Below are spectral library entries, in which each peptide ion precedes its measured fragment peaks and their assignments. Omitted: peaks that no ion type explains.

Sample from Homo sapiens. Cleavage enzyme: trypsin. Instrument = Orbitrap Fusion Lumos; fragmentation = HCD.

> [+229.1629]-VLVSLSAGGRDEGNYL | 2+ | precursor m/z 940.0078
136.08; 12 [Imm-Y]
230.17; 100 [cleaved tag]
301.24; 38 [a(1)]
329.24; 72 [b(1)]
442.32; 61 [b(2)]
513.40; 7 [a(3)]
541.39; 36 [b(3)]
628.42; 30 [b(4)]
642.88; 14 [b(11)++]
707.40; 19 [b(12)++]
741.50; 14 [b(5)]
792.93; 16 [b(14)++]
828.54; 16 [b(6)]
874.46; 11 [b(15)++]
881.56; 8 [b(7)-H2O]
931.01; 18 [precursor-H2O++]
980.44; 11 [y(9)]
1051.49; 7 [y(10)]
1138.51; 29 [y(11)]
1251.60; 12 [y(12)]
1338.63; 46 [y(13)]
1437.69; 33 [y(14)]
1550.77; 42 [y(15)]
Confidence in the match: 99%

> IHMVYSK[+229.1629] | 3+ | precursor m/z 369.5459
110.07; 18 [Imm-H]
136.08; 100 [Imm-Y]
223.15; 7 [a(2)]
230.17; 21 [cleaved tag]
241.11; 2 [int(HM-CO)]
251.15; 70 [b(2)]
269.11; 11 [int(HM)]
364.18; 6 [b(3)-H2O]
376.28; 49 [y(1)]
382.19; 82 [b(3)]
445.30; 4 [y(2)-H2O]
453.26; 4 [a(4)]
463.31; 64 [y(2)]
481.26; 6 [b(4)]
608.36; 5 [y(3)-H2O]
626.37; 3 [y(3)]
707.43; 2 [y(4)-H2O]
Confidence in the match: 99%

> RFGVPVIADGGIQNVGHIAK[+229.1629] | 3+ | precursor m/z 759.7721
110.07; 35 [Imm-H]
195.09; 13 [int(GH)]
223.15; 7 [int(HI-CO)]
230.17; 26 [cleaved tag]
251.15; 7 [int(HI)]
308.17; 8 [int(GHI)]
349.23; 20 [y(4)++]
376.28; 33 [y(1)]
377.75; 9 [y(5)++]
447.31; 100 [y(2)]
460.27; 19 [b(4)]
560.40; 56 [y(3)]
655.87; 8 [b(13)++]
656.39; 20 [b(6)]
697.45; 28 [y(4)]
754.10; 10 [precursor-NH3+++]
754.48; 62 [y(5)]
769.47; 18 [b(7)]
840.50; 13 [b(8)]
955.54; 42 [b(9)]
967.58; 11 [y(7)]
1069.57; 60 [b(11)]
1182.66; 31 [b(12)]
1310.72; 7 [b(13)]
1424.76; 12 [b(14)]
Confidence in the match: 99%